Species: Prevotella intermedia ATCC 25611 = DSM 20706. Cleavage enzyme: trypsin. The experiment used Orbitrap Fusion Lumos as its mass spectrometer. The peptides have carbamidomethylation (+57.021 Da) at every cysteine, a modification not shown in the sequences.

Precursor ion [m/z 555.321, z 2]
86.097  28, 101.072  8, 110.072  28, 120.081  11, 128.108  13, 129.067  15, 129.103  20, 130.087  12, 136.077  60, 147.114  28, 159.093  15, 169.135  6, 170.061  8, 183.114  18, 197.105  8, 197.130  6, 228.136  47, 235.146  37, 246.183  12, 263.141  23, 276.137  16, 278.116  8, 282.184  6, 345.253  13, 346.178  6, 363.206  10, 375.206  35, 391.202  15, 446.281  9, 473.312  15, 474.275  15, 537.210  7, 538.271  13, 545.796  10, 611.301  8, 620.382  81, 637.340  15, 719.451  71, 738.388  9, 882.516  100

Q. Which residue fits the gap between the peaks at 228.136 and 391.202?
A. Gap 163.066: tyrosine (Y), residue mass 163.063.

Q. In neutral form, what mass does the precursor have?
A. Applying (m/z − 1.00728) × 2 yields 1108.627 Da.

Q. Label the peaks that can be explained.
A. 147.114 is y1 +K | 246.183 is y2 +V | 345.253 is y3 +V | 473.312 is y4 +Q | 620.382 is y5 +F | 719.451 is y6 +V | 882.516 is y7 +Y | 129.067 is b2 +AG | 228.136 is b3 +V | 391.202 is b4 +Y | 637.340 is b6 +VF | 129.103 is y1-H2O | 130.087 is y1-NH3 | 101.072 is a2 | 363.206 is a4 | 235.146 is int(VY-CO) | 263.141 is int(VY) | 276.137 is int(FQ) | 375.206 is int(VFQ) | 474.275 is int(VFQV) | 538.271 is int(YVFQ) | 120.081 is immonium F | 136.077 is immonium Y

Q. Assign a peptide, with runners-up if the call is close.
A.
1) AGVYVFQVVK - 0.99